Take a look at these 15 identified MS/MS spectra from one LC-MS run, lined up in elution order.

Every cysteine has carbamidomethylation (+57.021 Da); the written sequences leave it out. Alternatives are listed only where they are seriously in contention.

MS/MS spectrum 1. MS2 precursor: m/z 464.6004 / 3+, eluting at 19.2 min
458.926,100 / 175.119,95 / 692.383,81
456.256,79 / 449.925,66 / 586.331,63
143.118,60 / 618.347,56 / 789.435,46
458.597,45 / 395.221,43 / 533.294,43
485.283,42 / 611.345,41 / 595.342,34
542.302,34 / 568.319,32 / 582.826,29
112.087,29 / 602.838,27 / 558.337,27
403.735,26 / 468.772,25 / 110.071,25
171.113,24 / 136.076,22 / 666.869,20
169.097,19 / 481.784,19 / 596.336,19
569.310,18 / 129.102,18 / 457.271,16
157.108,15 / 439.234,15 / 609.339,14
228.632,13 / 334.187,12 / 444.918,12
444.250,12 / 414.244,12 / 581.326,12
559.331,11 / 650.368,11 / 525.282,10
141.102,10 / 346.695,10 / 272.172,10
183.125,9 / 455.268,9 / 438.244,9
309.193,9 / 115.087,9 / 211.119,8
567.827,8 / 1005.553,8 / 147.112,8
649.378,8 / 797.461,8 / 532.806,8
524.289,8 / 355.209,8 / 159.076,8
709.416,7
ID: RAVSATPPRPPSR
How sure: 0.99
Elemental formula: C59H102N22O17
Monoisotopic mass: 1390.7793 Da
From protein: Dual E2 ubiquitin-conjugating enzyme/E3 ubiquitin-protein ligase BIRC6 (BIRC6, Q9NR09)
Order taken from the database: P8-R9, P10-S12
Peaks accounted for: 112.09: Imm-R-NH3, 143.12: internal AV-CO, 157.11: y1-H2O, 159.08: internal SA, 171.11: internal AV, 175.12: y1, 211.12: b2-NH3, 228.63: y4^2, 346.70: y6-NH3^2, 355.21: y6^2, 395.22: y7-NH3^2, 403.74: y7^2, 414.24: b4, 438.24: y4-H2O, 439.23: y4-NH3, 456.26: y4, 458.60: precursor-H2O^3, 458.93: precursor-NH3^3, 468.77: b9^2, 485.28: b5, 524.29: y10-H2O^2, 533.29: y10^2, 558.34: a6, 568.32: b6-H2O, 582.83: y11^2, 586.33: b6, 609.34: b12^2, 618.35: y12^2, 692.38: y6-NH3, 709.42: y6, 789.44: y7-NH3

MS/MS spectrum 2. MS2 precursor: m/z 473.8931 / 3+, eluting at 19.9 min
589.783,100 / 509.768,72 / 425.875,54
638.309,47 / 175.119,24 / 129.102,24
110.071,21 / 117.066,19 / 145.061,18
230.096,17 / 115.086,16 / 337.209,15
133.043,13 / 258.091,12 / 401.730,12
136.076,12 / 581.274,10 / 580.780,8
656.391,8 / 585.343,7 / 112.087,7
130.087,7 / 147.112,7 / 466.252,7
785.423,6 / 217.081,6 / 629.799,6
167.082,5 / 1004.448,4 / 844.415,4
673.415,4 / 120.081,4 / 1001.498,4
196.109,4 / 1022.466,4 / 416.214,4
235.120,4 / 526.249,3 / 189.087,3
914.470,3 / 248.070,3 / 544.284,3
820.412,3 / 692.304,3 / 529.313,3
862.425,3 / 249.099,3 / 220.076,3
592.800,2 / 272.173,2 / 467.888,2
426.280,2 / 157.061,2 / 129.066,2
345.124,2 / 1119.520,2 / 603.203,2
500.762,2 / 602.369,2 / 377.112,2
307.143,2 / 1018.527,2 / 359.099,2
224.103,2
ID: GSPCSEEAGTLRR
How sure: 0.99
Elemental formula: C55H94N20O22S
Monoisotopic mass: 1418.6572 Da
From protein: Fanconi anemia group I protein (FANCI, Q9NVI1)
Order taken from the database: G1-S2, G9-R12
Peaks accounted for: 112.09: Imm-R-NH3, 117.07: a2, 129.07: internal AG, 133.04: Imm-C(cam), 145.06: b2, 175.12: y1, 189.09: internal SE-CO, 217.08: internal SE, 220.08: internal CS-CO, 224.10: b3-H2O, 230.10: internal PC-CO, 248.07: internal CS, 258.09: internal PC, 337.21: y6^2, 345.12: internal SPC, 359.10: internal CSE-H2O, 377.11: internal CSE, 401.73: y7^2, 425.88: y11^3, 466.25: y8^2, 467.89: precursor-H2O^3, 500.76: y9-H2O^2, 509.77: y9^2, 580.78: y10-H2O^2, 581.27: y10-NH3^2, 585.34: y5-NH3, 589.78: y10^2, 602.37: y5, 603.20: internal PCSEE, 629.80: y11-NH3^2, 638.31: y11^2, 673.42: y6, 785.42: y7-NH3, 914.47: y8-NH3, 1001.50: y9-NH3, 1018.53: y9

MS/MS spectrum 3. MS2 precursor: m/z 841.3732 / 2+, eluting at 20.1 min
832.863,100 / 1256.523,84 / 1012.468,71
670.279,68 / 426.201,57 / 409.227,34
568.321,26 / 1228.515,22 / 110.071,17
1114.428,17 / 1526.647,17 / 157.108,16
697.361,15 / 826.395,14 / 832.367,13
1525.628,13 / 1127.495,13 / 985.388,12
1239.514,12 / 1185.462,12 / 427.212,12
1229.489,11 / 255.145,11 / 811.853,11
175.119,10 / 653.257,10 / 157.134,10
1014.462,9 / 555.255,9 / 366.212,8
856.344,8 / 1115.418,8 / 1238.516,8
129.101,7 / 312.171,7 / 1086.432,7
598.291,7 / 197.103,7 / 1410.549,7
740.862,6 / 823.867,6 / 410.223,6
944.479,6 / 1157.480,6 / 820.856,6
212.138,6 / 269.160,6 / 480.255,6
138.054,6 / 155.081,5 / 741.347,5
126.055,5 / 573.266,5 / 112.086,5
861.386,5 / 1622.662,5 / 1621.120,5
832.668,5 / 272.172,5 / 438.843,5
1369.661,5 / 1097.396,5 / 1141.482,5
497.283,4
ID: RGPDEDGEEEAAPGPR
How sure: 0.99
Elemental formula: C67H104N22O29
Monoisotopic mass: 1680.7340 Da
From protein: Protein tweety homolog 3 (TTYH3, Q9C0H2)
Order taken from the database: G2-E5, G7-E8, A12-G14
Peaks accounted for: 112.09: Imm-R-NH3, 155.08: internal GP, 157.11: y1-H2O, 175.12: y1, 197.10: b2-NH3, 255.15: y2-NH3, 272.17: y2, 312.17: y3-NH3, 480.26: y5-NH3, 497.28: y5, 555.26: b5, 568.32: y6, 653.26: b6-NH3, 670.28: b6, 697.36: y7, 832.37: precursor-H2O^2, 832.86: precursor-NH3^2, 856.34: b8, 985.39: b9, 1012.47: y10, 1086.43: a10, 1097.40: b10-NH3, 1114.43: b10, 1127.50: y11, 1185.46: b11, 1239.51: y12-NH3, 1525.63: y15

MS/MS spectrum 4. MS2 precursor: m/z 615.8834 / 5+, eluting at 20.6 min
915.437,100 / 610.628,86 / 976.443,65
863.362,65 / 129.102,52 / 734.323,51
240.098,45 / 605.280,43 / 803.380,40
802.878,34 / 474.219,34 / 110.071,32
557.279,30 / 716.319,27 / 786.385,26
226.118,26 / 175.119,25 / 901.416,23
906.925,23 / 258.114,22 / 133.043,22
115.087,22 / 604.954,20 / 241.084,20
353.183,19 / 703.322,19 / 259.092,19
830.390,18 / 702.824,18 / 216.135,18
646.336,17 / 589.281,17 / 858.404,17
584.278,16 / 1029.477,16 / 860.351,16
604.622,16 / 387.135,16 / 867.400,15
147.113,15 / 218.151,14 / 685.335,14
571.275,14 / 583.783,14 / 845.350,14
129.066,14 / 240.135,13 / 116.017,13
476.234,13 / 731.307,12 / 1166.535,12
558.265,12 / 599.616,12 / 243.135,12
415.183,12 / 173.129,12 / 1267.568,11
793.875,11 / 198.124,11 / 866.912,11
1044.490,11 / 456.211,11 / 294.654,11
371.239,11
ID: SKEEPCEEGSLPQSLHTHQDTQGTSHR
How sure: 0.99
Elemental formula: C124H195N41O49S
Monoisotopic mass: 3074.3748 Da
From protein: Myelin regulatory factor (MYRF, Q9Y2G1)
Order taken from the database: S1-K2, E8-L11, S14-L15, G23-H26
Peaks accounted for: 110.07: Imm-H, 133.04: Imm-C(cam), 175.12: y1, 198.12: b2-H2O, 216.14: b2, 226.12: internal PQ, 241.08: internal EE-H2O, 259.09: internal EE, 387.14: internal EPC, 456.21: b4-H2O, 474.22: b4, 557.28: y5, 571.28: b5, 610.63: y16^3, 685.34: y6, 702.82: y12^2, 703.32: y12^2 isotope, 731.31: b6, 786.39: y7, 793.88: y14-H2O^2, 802.88: y14^2, 803.38: y14^2 isotope, 858.40: y15-NH3^2, 860.35: b7, 866.91: y15^2, 901.42: y8, 906.93: y16-NH3^2, 915.44: y16^2, 1029.48: y9, 1166.54: y10, 1267.57: y11

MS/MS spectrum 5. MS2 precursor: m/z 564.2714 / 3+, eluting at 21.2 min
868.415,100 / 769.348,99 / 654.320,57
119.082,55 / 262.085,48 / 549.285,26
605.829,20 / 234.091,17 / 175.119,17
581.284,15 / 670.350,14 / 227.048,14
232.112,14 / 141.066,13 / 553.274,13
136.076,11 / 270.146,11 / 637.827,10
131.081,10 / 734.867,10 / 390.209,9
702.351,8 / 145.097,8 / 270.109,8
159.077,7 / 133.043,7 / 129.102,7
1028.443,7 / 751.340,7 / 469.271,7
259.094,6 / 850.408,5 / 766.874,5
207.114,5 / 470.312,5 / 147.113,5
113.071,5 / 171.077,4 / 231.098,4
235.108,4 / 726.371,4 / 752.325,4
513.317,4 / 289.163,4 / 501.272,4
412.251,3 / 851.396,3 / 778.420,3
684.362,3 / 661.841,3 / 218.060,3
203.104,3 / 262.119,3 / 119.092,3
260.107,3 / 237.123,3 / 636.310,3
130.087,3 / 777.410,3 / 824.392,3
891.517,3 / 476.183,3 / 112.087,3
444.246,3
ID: GTEEICNGGM(+15.99)RPVVR
How sure: 0.90
Elemental formula: C67H115N23O24S2
Monoisotopic mass: 1689.7927 Da
From protein: Dual E2 ubiquitin-conjugating enzyme/E3 ubiquitin-protein ligase BIRC6 (BIRC6, Q9NR09)
Order taken from the database: G1-T2, G8-R11, P12-V14
Peaks accounted for: 112.09: Imm-R-NH3, 131.08: a2, 133.04: Imm-C(cam), 141.07: b2-H2O, 159.08: b2, 175.12: y1, 270.11: b3-H2O, 412.25: y8-CH4SO^2, 444.25: y8^2, 469.27: y9-CH4SO^2, 470.31: y4, 501.27: y9^2, 549.29: y10-CH4SO^2, 581.28: y10^2, 605.83: y11-CH4SO^2, 637.83: y11^2, 670.35: y12-CH4SO^2, 702.35: y12^2, 734.87: y13-CH4SO^2, 766.87: y13^2
Another precursor seems to contribute: TCVDTYTNR [z=2] - 262.09: b2, 289.16: y2, 390.21: y3, 476.18: b4, 553.27: y4, 654.32: y5, 769.35: y6, 868.42: y7, 1028.44: y8

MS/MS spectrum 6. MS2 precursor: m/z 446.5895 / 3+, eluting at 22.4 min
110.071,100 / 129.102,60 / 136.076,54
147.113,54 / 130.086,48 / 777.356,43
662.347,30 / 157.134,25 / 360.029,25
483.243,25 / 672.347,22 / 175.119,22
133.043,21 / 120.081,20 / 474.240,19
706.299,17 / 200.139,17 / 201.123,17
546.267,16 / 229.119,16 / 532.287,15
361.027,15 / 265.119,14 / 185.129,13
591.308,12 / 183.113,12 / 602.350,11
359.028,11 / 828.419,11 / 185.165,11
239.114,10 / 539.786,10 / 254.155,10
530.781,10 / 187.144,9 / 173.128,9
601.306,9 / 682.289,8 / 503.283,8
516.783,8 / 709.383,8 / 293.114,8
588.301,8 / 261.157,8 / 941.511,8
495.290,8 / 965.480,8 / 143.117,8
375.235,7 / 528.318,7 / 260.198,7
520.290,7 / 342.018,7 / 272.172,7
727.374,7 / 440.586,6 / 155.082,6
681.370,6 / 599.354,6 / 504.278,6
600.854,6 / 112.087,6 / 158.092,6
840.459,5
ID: HTAQLREELLK
How sure: 0.98
Elemental formula: C58H100N18O18
Monoisotopic mass: 1336.7463 Da
From protein: Dual E2 ubiquitin-conjugating enzyme/E3 ubiquitin-protein ligase BIRC6 (BIRC6, Q9NR09)
Order taken from the database: A3-E8
Peaks accounted for: 110.07: Imm-H, 112.09: Imm-R-NH3, 129.10: y1-H2O, 130.09: y1-NH3, 147.11: y1, 187.14: y3^2, 239.11: b2, 260.20: y2, 440.59: precursor-H2O^3, 474.24: b8-H2O^2, 483.24: b8^2, 530.78: b9-H2O^2, 539.79: b9^2, 600.85: y10^2, 965.48: b8

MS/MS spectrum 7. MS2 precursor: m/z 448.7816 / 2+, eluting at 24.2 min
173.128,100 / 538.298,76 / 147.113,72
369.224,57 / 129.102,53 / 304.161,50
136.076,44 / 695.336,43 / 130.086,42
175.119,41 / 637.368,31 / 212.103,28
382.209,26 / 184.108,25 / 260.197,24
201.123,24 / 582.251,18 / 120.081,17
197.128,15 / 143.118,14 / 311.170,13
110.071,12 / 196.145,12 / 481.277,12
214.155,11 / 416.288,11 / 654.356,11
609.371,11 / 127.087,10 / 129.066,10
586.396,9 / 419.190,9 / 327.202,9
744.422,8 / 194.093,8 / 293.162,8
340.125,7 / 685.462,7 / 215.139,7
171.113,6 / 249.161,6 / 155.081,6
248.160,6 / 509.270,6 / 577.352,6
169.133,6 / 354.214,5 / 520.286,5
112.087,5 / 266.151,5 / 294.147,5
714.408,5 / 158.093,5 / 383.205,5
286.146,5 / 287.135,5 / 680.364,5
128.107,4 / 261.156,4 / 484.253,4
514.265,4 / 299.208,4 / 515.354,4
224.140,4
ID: (-17.03)-QAKNIVLK
How sure: 0.95
Elemental formula: C41H73N11O11
Monoisotopic mass: 895.5491 Da
From protein: Transmembrane channel-like protein 3 (TMC3, Q7Z5M5)
Order taken from the database: Q1-K3, N4-I5
Peaks accounted for: 129.10: y1-H2O, 130.09: y1-NH3, 147.11: y1, 155.08: a2, 260.20: y2, 293.16: b3-H2O, 294.15: b3-NH3, 311.17: b3, 327.20: internal NIV, 520.29: b5-H2O, 538.30: b5, 586.40: y5, 609.37: a6, 637.37: b6

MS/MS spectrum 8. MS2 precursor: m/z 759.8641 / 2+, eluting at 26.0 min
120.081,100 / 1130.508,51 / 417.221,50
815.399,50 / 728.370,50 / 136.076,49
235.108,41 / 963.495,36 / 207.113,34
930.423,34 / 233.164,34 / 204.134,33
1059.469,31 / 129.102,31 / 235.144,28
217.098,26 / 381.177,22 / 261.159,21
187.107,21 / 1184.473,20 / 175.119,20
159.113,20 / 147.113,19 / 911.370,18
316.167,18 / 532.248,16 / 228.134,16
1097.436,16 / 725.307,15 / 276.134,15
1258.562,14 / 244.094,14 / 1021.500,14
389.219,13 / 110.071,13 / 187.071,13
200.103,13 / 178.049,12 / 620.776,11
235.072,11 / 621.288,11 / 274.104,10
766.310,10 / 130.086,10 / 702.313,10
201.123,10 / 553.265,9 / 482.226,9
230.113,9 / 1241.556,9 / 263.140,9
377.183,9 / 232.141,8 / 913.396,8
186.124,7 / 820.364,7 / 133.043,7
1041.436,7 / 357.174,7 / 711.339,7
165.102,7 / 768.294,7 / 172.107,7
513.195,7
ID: LFQAEDSPVDGQGR
How sure: 0.99
Elemental formula: C64H99N19O24
Monoisotopic mass: 1517.7110 Da
From protein: Importin-13 (IPO13, O94829)
Order taken from the database: L1-F2, P8-V9, G11-Q12
Peaks accounted for: 120.08: Imm-F, 172.11: internal QA-CO, 175.12: y1, 200.10: internal QA, 232.14: y2, 233.16: a2, 261.16: b2, 276.13: internal FQ, 389.22: b3, 417.22: y4, 532.25: y5, 620.78: y12-H2O^2, 711.34: y7-NH3, 728.37: y7, 815.40: y8, 913.40: y9-NH3, 930.42: y9, 1059.47: y10, 1130.51: y11, 1258.56: y12

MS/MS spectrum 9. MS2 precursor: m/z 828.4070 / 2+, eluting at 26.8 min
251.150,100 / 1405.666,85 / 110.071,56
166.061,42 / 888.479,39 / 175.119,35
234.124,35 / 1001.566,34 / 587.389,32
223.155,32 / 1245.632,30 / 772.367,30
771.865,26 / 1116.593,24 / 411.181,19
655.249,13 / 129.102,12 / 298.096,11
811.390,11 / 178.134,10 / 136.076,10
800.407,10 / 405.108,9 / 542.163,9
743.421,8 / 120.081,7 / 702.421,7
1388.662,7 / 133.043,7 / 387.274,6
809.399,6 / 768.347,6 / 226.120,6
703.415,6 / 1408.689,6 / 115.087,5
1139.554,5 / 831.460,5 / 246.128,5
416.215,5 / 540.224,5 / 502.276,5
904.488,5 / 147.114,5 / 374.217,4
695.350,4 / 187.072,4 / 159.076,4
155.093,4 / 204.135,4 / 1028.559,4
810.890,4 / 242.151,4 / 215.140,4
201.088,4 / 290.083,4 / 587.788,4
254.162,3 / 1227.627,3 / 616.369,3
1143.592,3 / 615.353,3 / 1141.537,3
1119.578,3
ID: LHCEDIGEDTVLVR
How sure: 0.99
Elemental formula: C69H114N20O25S
Monoisotopic mass: 1654.7985 Da
From protein: TBC1 domain family member 9 (TBC1D9, Q6ZT07)
Order taken from the database: T10-V11, L12-V13
Peaks accounted for: 110.07: Imm-H, 133.04: Imm-C(cam), 159.08: internal GE-CO, 175.12: y1, 187.07: internal GE, 223.16: a2, 251.15: b2, 290.08: internal CE, 298.10: internal HC, 387.27: y3, 405.11: internal CED, 411.18: b3, 540.22: b4, 542.16: internal HCED, 587.39: y5, 655.25: b5, 702.42: y6, 771.87: y13^2, 772.37: y13^2 isotope, 831.46: y7, 888.48: y8, 1001.57: y9, 1116.59: y10, 1227.63: y11-H2O, 1245.63: y11, 1405.67: y12
Another precursor seems to contribute: RPTPQDNLTDAENGNIQLQAQR [z=3] - 254.16: b2, 374.22: y3, 502.28: y4, 695.35: b6, 743.42: y6

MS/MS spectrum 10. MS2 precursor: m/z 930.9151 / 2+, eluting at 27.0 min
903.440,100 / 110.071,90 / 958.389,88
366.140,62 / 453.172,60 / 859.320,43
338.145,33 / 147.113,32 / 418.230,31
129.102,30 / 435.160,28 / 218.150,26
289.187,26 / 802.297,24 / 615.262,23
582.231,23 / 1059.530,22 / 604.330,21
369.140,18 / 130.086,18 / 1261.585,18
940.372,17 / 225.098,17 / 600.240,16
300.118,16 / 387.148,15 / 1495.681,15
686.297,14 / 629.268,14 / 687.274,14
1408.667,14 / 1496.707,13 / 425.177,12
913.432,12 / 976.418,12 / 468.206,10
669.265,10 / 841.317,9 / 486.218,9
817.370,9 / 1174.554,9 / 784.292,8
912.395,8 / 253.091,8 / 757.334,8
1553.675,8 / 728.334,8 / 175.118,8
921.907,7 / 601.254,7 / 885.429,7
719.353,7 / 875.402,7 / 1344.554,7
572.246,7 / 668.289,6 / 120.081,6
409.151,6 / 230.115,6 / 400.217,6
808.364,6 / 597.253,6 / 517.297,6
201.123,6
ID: (+42.01)-ADHSFSDGVPSDSVEAAK
How sure: 0.99
Elemental formula: C78H117N21O32
Monoisotopic mass: 1859.8174 Da
From protein: Nucleosome assembly protein 1-like 4 (NAP1L4, Q99733)
Order taken from the database: A1-H3, P10-S11
Peaks accounted for: 110.07: Imm-H, 120.08: Imm-F, 129.10: y1-H2O, 130.09: y1-NH3, 147.11: y1, 201.12: y2-NH3, 218.15: y2, 225.10: internal HS, 253.09: internal DH, 289.19: y3, 300.12: internal PSD, 338.15: a3, 366.14: b3, 387.15: internal PSDS, 400.22: y4-H2O, 418.23: y4, 425.18: a4, 435.16: b4-H2O, 453.17: b4, 486.22: internal PSDSV, 517.30: y5, 572.25: a5, 582.23: b5-H2O, 600.24: b5, 604.33: y6, 615.26: internal PSDSVE, 669.27: b6-H2O, 687.27: b6, 719.35: y7, 784.29: b7-H2O, 802.30: b7, 808.36: y16-NH3^2, 841.32: b8-H2O, 859.32: b8, 885.43: y9-H2O, 903.44: y9, 921.91: precursor-H2O^2, 940.37: b9-H2O, 958.39: b9, 1059.53: y11, 1174.55: y12, 1261.59: y13, 1408.67: y14, 1495.68: y15

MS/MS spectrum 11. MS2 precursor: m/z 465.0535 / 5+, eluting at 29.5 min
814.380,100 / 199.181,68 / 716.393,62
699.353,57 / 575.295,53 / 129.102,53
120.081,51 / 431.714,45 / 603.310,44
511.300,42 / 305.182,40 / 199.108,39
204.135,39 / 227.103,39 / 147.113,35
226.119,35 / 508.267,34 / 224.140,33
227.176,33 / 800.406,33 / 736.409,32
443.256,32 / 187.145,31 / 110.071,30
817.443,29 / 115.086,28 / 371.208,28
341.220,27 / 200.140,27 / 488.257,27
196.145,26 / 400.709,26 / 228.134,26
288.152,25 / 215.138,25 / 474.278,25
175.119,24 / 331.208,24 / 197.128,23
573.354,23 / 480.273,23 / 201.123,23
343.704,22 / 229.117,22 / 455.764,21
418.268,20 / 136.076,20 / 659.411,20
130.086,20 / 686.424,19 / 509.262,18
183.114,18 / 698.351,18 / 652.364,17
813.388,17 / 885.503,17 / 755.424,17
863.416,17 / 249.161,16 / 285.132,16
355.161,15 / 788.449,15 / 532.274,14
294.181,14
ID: IINLGPVHPGPLSPEPQPM(+15.99)GVR
How sure: 0.90
Elemental formula: C104H169N29O29S
Monoisotopic mass: 2320.2362 Da
From protein: Type 1 phosphatidylinositol 4,5-bisphosphate 4-phosphatase (PIP4P1, Q86T03)
Order taken from the database: L4-E15, P16-Q17, P18-M19, G20-V21
Peaks accounted for: 110.07: Imm-H, 175.12: y1, 199.18: a2, 227.18: b2, 288.15: y5^2, 331.21: y3, 341.22: b3, 400.71: y7^2, 511.30: y5-CH4SO, 575.30: y5, 736.41: y7-CH4SO, 800.41: y7

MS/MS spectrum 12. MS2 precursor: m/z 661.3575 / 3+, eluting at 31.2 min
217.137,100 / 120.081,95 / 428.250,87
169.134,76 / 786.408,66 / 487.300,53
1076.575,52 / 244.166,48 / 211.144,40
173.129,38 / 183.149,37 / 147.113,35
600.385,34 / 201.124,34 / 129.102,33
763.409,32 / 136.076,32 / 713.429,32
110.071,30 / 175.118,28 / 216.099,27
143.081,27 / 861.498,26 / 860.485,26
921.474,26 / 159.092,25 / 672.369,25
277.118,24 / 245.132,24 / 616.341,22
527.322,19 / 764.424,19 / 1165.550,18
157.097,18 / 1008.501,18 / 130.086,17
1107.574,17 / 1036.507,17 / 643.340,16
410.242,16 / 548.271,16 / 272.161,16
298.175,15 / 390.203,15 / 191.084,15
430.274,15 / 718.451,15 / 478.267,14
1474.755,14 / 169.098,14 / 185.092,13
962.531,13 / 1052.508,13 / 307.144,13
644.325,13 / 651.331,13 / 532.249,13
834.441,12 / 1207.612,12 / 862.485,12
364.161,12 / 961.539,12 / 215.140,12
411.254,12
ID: LPLSPPLVEDSAFEPSRK
How sure: 0.99
Elemental formula: C90H144N22O28
Monoisotopic mass: 1981.0520 Da
From protein: Molybdopterin synthase catalytic subunit (MOCS2, O96007)
Order taken from the database: L1-P2, L3-S4, P6-L7, P15-R17
Peaks accounted for: 120.08: Imm-F, 129.10: y1-H2O, 130.09: y1-NH3, 147.11: y1, 183.15: a2, 211.14: b2, 298.18: internal PLS, 487.30: y4, 616.34: y5, 651.33: internal PPLVED, 718.45: b7, 763.41: y6, 786.41: y14^2, 834.44: y7, 921.47: y8, 1036.51: y9, 1165.55: y10, 1474.76: y13
Another precursor seems to contribute: IMNTFSVVPSPK [z=2] - 244.17: y2, 245.13: b2, 428.25: y4, 527.32: y5, 860.49: y8, 961.54: y9

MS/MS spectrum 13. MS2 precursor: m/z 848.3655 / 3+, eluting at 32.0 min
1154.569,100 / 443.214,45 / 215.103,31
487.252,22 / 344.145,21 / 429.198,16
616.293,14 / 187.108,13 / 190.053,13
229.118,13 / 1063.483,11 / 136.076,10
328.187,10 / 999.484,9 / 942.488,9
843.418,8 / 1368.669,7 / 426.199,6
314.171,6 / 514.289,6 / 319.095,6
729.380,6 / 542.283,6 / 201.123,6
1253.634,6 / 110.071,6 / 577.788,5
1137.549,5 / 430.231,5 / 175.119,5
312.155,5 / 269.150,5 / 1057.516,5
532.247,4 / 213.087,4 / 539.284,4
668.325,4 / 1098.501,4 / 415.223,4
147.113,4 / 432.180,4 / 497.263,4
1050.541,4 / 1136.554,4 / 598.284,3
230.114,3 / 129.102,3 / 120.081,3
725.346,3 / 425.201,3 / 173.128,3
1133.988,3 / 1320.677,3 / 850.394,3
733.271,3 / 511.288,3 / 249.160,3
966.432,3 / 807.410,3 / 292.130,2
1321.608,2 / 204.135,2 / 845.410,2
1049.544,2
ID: (+42.01)-M(+15.99)ELEDGVVYQEEPGGSGAVM(+15.99)SER
How sure: 0.90
Elemental formula: C104H163N27O43S2
Monoisotopic mass: 2542.0840 Da
From protein: C-Jun-amino-terminal kinase-interacting protein 4 (SPAG9, O60271)
Order taken from the database: E4-G6, V7-E12, G14-E22
Peaks accounted for: 136.08: Imm-Y, 175.12: y1, 190.05: b1, 319.10: b2, 432.18: b3, 532.25: y11^2, 733.27: b6, 845.41: y9-CH4SO, 966.43: y10, 999.48: y11-CH4SO, 1063.48: y11

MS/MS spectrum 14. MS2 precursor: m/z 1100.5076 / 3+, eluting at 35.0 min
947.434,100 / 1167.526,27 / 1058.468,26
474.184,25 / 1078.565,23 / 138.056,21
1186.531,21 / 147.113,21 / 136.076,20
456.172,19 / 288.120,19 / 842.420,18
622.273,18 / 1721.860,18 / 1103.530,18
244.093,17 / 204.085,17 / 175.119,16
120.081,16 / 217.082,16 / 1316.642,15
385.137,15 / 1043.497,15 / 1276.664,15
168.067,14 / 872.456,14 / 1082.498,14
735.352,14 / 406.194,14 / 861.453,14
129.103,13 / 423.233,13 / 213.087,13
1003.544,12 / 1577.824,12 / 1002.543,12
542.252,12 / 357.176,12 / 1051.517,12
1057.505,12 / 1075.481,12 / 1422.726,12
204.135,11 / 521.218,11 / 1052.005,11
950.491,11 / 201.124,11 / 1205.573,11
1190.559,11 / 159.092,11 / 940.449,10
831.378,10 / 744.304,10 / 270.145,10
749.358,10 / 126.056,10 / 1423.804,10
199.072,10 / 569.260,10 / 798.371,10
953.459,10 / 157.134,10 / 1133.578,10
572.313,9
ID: DASEALPTDQLENNELNELQQPDLTDSDGK
How sure: 0.90
Elemental formula: C135H215N37O59
Monoisotopic mass: 3298.4961 Da
From protein: Consortin (CNST, Q6PJW8)
Order taken from the database: D1-A5, L6-E18, L19-Q21, P22-D23, S27-D28
Peaks accounted for: 129.10: y1-H2O, 147.11: y1, 204.14: y2, 288.12: internal ASE, 357.18: internal DQL, 385.14: b4-H2O, 406.19: y4, 456.17: b5-H2O, 474.18: b5, 521.22: y5, 569.26: b6-H2O, 622.27: y6, 735.35: y7, 947.43: y9, 1058.47: y10-NH3, 1186.53: y11-NH3, 1316.64: y12

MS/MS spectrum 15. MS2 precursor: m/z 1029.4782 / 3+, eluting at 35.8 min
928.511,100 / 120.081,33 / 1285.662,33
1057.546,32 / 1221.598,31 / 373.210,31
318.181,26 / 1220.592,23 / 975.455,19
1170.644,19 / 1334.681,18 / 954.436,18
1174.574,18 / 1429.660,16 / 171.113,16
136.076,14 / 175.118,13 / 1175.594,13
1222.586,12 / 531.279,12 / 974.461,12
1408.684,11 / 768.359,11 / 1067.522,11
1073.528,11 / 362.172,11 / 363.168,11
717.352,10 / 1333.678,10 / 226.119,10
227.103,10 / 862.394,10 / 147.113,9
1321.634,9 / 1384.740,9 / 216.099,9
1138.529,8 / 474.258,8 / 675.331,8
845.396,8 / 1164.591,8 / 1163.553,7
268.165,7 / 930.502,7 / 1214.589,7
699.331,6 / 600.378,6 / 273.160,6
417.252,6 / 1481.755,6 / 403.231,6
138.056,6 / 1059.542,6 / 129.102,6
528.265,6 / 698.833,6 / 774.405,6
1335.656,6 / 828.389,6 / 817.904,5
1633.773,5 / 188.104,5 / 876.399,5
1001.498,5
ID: VPM(+15.99)NGFAELYGSNGPQSFTVEQWGTPEK
How sure: 0.90
Elemental formula: C138H200N34O45S
Monoisotopic mass: 3085.4128 Da
From protein: E3 ubiquitin-protein ligase NEDD4 (NEDD4, P46934)
Order taken from the database: V1-L9, G11-G14, P15-Q16, E21-Q22, P26-E27
Peaks accounted for: 120.08: Imm-F, 129.10: y1-H2O, 136.08: Imm-Y, 147.11: y1, 363.17: internal QSF, 373.21: y3, 474.26: y4, 528.27: y9-H2O^2, 531.28: y5, 717.35: y6, 828.39: y7-NH3, 974.46: y8, 975.46: b9, 1073.53: y9, 1138.53: b10, 1174.57: y10, 1321.63: y11, 1408.68: y12, 1633.77: y14

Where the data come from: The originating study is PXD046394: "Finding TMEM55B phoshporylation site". Organism of origin: Homo sapiens. The study asks how the lysosomal protein TMEM55B responds to oxidative stress, including its interactors, phosphorylation and ubiquitination. GFP-tagged wild-type TMEM55B was pulled down from U2OS cells treated with or without sodium arsenite, and the bound proteins were identified by mass spectrometry. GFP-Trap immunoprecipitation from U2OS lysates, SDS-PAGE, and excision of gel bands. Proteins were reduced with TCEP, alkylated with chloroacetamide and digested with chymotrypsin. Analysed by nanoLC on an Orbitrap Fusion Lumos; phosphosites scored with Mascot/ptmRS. Conditions of this sample: strain: U2OS; material: cells; genotype: TMEM55B wild type-GFP expression (adenovirus); extract: GFP pull-down, gel band, chymotrypsin digest. Fragment spectra were generated by HCD and measured on Orbitrap Fusion Lumos.